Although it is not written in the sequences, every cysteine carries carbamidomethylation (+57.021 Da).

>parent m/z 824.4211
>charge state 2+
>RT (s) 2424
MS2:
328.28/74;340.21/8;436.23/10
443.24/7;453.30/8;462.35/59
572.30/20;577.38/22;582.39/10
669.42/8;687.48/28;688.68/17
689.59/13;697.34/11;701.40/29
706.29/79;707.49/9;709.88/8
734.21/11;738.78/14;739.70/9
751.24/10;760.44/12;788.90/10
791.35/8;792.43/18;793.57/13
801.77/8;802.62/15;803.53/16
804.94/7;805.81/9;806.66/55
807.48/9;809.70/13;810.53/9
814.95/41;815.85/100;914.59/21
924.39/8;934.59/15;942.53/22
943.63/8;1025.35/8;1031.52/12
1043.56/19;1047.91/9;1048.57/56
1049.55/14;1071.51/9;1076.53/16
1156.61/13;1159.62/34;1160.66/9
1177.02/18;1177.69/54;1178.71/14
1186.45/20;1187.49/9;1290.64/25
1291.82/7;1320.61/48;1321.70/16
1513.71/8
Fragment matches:
y2 +FR(+6) 328.28
y3 +D 443.24
y4 +E 572.30
y5 +D 687.48
y7 +NI 914.59
y8 +E 1043.56
y9 +I 1156.61
y13 1513.71
b10 1076.53
b12 +ED 1320.61
y5-18 669.42
a6 577.38
prec-18^2 815.85
b12 isotope 1321.70
Candidate: K(+6)AGTQIENIDEDFR(+6) (prob. 99%)
Mods: a heavy SILAC label on K1 and a heavy SILAC label on R14
Formula: C57[13C]12H110N20O26
Calculated monoisotopic mass: 1646.8303 Da
Precursor error: -1.6 ppm
Matched intensity: 31%
Bond coverage: 8 of 13
Organism: Mus musculus
Observed mass: 1646.828 Da
Residues the ladder does not order: A2-Q5, N8-I9, F13-R14

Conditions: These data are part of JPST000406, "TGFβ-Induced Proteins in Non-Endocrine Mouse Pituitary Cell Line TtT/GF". The sample under study is from Mus musculus. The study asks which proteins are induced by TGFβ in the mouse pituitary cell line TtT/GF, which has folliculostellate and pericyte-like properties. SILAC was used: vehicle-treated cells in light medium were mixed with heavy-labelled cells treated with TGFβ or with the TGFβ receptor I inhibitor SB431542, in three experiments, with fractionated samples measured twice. Experimental condition: strain: TtT/GF; material: cultured cells; silac mix: vehicle (light) and SB431542 TGFβ receptor I inhibitor (heavy); fraction: fraction 3. For digestion, trypsin was used. Recorded on LTQ Orbitrap. Fragments were measured at unit resolution, so match them within 0.5 m/z.